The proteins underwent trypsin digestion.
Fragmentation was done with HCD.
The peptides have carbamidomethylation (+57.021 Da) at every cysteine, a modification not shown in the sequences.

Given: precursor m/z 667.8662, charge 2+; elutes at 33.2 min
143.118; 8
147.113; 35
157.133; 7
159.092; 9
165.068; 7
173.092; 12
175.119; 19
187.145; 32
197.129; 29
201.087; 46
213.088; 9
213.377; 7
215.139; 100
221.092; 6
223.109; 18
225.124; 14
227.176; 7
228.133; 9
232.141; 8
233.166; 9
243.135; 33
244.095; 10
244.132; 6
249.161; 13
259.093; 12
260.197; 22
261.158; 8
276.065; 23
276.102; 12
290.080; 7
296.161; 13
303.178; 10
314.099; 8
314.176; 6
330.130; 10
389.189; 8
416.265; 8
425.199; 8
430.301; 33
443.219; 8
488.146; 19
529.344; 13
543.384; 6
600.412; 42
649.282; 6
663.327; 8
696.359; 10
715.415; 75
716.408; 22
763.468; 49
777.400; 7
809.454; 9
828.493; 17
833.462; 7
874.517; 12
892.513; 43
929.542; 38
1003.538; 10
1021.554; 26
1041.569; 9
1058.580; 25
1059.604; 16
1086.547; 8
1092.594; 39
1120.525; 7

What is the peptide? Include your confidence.
ELAEEYGIGLIK (prob. 0.99)

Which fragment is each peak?
y1 = 147.113 | y2 = 260.197 | y4 = 430.301 | y5 = 543.384 | y6 = 600.412 | y7 = 763.468 | y8 = 892.513 | y9 = 1021.554 | y10 = 1092.594 | b2 = 243.135 | b3 = 314.176 | b4 = 443.219 | y8-H2O = 874.517 | y9-H2O = 1003.538 | b2-H2O = 225.124 | b3-H2O = 296.161 | b4-H2O = 425.199 | a2 = 215.139 | int. AE-CO = 173.092 | int. AE = 201.087 | int. YG = 221.092 | int. LI = 227.176 | int. GIG = 228.133 | int. EE = 259.093 | int. AEE = 330.130
Probably co-isolated: DCETLGEILAGR (2+, m/z 667.33): y1 = 175.119 | y2 = 232.141 | b2 = 276.065 | y3 = 303.178 | y4 = 416.265 | y5 = 529.344 | y7 = 715.415 | y8 = 828.493 | y9 = 929.542 | y10 = 1058.580